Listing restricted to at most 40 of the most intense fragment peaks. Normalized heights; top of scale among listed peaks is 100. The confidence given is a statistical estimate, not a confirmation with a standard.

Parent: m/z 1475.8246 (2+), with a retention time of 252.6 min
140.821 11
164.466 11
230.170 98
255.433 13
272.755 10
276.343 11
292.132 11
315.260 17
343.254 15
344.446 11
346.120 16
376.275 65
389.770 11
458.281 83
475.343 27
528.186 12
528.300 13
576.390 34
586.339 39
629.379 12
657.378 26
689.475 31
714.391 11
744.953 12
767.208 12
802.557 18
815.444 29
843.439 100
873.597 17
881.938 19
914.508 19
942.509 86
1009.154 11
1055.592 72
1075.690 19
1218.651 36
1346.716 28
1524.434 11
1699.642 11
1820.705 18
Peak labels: y1+ +K(tmt) 376.275 | y2+ +V 475.343 | y3+ +T 576.390 | y4+ +L 689.475 | y5+ +I 802.557 | y6+ +A 873.597 | y8+ +TT 1075.690 | b1+ +(tmt)-L 343.254 | b2+ +D 458.281 | b3+ +Q 586.339 | b4+ +A 657.378 | b5+ +G 714.391 | b6+ +E 843.439 | b7+ +V 942.509 | b8+ +L 1055.592 | b9+ +Y 1218.651 | b10+ +Q 1346.716 | a1+ 315.260 | a4+ 629.379 | a6+ 815.444 | a7+ 914.508 | YQ internal 292.132 | AC(cam)N internal 346.120 | intact tag 230.170
Candidate peptides:
* (tmt)-LDQAGEVLYQAC(cam)NAITTAILTVK(tmt) (very strong)
Elemental formula: C125[13C]8H222N30[15N]2O40S; Calculated mass: 2949.6251 Da; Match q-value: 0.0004

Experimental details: The sample originates from Mus musculus. Experimental condition: strain: C57BL/6 background; material: tibialis anterior muscle; health: mixed: healthy and Duchenne muscular dystrophy models; time: 16 weeks of age; multiplexed genotypes: wild type, mdx, mdx52 (3 mice each). Digestion: trypsin. Which instrument and fragmentation? Q Exactive and HCD.